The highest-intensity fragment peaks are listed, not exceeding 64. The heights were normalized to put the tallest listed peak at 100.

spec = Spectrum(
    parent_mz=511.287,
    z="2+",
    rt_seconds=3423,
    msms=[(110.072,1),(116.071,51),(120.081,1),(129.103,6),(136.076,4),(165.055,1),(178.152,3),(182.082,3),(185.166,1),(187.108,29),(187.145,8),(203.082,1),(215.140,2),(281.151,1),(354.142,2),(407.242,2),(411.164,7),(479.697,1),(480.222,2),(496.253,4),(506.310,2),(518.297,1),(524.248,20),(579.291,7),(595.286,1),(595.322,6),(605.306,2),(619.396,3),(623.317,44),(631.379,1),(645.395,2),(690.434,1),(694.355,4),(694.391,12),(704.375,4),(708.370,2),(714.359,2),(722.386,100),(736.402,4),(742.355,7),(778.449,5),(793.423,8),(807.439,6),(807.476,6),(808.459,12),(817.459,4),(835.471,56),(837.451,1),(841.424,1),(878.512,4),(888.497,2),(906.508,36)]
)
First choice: SEHGLVVIAP [secure, 99%]
Formula: C46H76N12O14; Intensity explained: 78%; Bonds covered: 7 of 9; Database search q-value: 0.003; Organism: Homo sapiens; Observed mass: 1020.559 Da; Order not shown by the fragments: S1-H3
Peak annotations: imm(H) (110.072), y1 (116.071), y2 (187.108), b3 (354.142), int. HGLV (407.242), b4 (411.164), a5 (496.253), b5 (524.248), a6 (595.322), b6-H2O (605.306), b6 (623.317), a7 (694.391), b7-H2O (704.375), b7 (722.386), a8 (807.476), b8-H2O (817.459), b8 (835.471), a9 (878.512), b9-H2O (888.497), b9 (906.508)

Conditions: The sample was prepared from Homo sapiens. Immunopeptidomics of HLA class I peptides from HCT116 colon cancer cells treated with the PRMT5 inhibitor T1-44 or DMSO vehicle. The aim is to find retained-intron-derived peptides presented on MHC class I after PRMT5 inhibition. Experimental condition: strain: HCT116; material: colon cancer cells. Note that the peptides were measured with no protease digestion. MS used: Orbitrap Fusion Lumos.